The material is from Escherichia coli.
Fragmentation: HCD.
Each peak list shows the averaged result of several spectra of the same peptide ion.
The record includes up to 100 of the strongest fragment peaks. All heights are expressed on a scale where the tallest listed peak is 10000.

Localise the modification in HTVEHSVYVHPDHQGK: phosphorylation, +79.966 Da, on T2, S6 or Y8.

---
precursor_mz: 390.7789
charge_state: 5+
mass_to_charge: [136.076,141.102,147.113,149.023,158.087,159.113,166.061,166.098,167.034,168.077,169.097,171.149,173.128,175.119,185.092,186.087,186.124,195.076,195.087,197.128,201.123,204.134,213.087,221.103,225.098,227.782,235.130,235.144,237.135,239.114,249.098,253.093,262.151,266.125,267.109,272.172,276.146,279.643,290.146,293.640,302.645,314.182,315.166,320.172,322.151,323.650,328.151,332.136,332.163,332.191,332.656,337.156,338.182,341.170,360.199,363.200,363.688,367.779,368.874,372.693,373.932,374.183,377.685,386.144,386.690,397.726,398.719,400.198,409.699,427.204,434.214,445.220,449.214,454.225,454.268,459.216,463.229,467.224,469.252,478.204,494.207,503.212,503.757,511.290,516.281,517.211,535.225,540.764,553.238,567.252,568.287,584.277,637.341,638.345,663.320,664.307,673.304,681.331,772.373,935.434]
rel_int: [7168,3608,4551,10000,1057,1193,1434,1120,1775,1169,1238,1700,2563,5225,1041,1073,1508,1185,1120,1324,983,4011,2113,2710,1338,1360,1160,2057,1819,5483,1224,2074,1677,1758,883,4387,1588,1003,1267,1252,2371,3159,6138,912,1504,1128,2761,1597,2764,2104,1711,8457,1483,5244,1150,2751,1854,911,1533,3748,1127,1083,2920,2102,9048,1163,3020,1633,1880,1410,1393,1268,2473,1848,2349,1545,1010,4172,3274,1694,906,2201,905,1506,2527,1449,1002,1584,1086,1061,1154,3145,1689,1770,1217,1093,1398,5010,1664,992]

S6 is the site: HTVEHS[+79.9663]VYVHPDHQGK. b6^2 at 386.144 and y9^2 at 540.764 can be matched with the modification on S6, but not with it on Y8. Fits S6, not T2: b2 at 239.114, b5^2 at 302.645 and b4 at 467.224.

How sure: 99%
Fragment ions: 136.076: Y immonium; 147.113: y1; 158.087: y3-17^2; 173.128: int. TV-28; 185.092: int. PD-28; 186.087: int. QG; 186.124: y2-18; 201.123: int. TV; 204.134: y2; 213.087: int. PD; 221.103: b2-18; 225.098: int. DH-28; 227.782: y6^3; 235.130: y4^2; 237.135: int. VH; 239.114: b2; 249.098: int. EH-18; 253.093: int. DH; 266.125: int. HQ; 267.109: int. EH; 293.640: b5-18^2; 302.645: b5^2; 314.182: y3-18; 315.166: y3-17; 320.172: b3-18; 332.163: y6-18^2; 332.191: y3; 332.656: y6-17^2; 337.156: b6-98^2; 338.182: b3; 341.170: y6^2; 386.144: b6^2; 386.690: b7-98^2; 400.198: int. YVH; 409.699: y7^2; 449.214: b4-18; 467.224: b4; 469.252: y4; 478.204: int. PDHQ; 517.211: b8^2; 535.225: int. PDHQG; 540.764: y9^2; 567.252: y5-17; 584.277: y5; 663.320: y6-18; 664.307: y6-17; 673.304: b6-98; 681.331: y6; 772.373: b7-98; 935.434: b8-98